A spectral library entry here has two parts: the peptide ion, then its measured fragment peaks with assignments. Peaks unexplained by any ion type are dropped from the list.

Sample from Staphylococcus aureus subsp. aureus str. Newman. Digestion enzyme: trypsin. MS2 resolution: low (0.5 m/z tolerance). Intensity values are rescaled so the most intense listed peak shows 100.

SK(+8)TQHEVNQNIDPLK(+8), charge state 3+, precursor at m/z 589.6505
365.28, 53 <y3+>
366.20, 7 <y3+ isotope>
480.34, 7 <y4+>
530.78, 11 <b9++>
580.51, 19 <y10-H2O++>
644.29, 7 <b11++>
657.80, 10 <y11++>
693.16, 39 <b12-H2O++>
701.78, 100 <b12++>
707.47, 14 <y6+>
763.67, 12 <y13-H2O++>
772.54, 40 <y13++>
806.92, 13 <b14++>
818.46, 13 <b7+>
835.61, 7 <y7+>
932.59, 7 <b8+>
949.57, 12 <y8+>
950.61, 6 <y8+ isotope>
ID confidence: 0.99

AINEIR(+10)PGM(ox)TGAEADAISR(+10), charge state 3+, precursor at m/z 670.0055
428.19, 7 <b4+>
523.38, 6 <b5-H2O+>
608.80, 22 <y17+++>
642.40, 21 <y6+>
651.55, 41 <y13++>
707.46, 19 <b6+>
725.54, 8 <y14-H2O++>
734.55, 27 <y14++>
771.57, 9 <y7+>
790.90, 24 <y15++>
812.77, 6 <b16++>
842.46, 6 <y8+>
844.48, 7 <b8-NH3+>
846.61, 7 <y16-H2O++>
855.43, 10 <y16++>
903.73, 10 <b18-H2O++ or y17-H2O++>
912.62, 100 <y17++ or b18++>
ID confidence: 0.95

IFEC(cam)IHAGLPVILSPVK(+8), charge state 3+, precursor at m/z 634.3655
233.14, 5 <a2+>
261.11, 8 <b2+>
430.84, 23 <y8++>
521.14, 11 <b9++>
619.81, 11 <b11++ or y12++>
664.60, 18 <y6+>
732.43, 14 <b13++>
756.60, 14 <y14++>
820.95, 100 <y15++>
860.75, 26 <y8+>
894.52, 42 <y16++>
928.46, 6 <b8+>
1041.68, 26 <b9+>
ID confidence: 0.99

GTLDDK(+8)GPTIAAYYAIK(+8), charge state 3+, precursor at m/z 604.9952
254.23, 4 <b3-H2O+>
404.33, 7 <y7++>
460.76, 8 <y8++>
502.36, 11 <y4+ or b5+>
503.90, 13 <b10++>
539.21, 18 <b11++>
565.81, 17 <b12-H2O++>
665.45, 27 <y5+>
704.99, 8 <y13-H2O++>
713.79, 13 <y13++>
736.50, 54 <y6+>
771.37, 71 <y14++>
807.54, 42 <y7+>
819.01, 17 <y15-H2O++>
827.96, 100 <y15++>
875.56, 7 <b9-H2O+>
893.52, 9 <b9+>
1006.62, 6 <b10+>
ID confidence: 0.99

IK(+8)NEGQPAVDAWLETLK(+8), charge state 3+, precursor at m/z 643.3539
473.26, 13 <b9++>
530.77, 23 <b10++>
557.38, 13 <b11-H2O++>
566.30, 16 <b11++>
611.44, 39 <y5+>
625.94, 100 <y11++>
678.40, 39 <b6+>
780.70, 30 <b14++>
797.57, 48 <y6+>
846.49, 15 <b8+>
868.61, 21 <y7+>
945.67, 10 <b9+>
983.60, 51 <y8+>
1082.71, 21 <y9+>
ID confidence: 0.99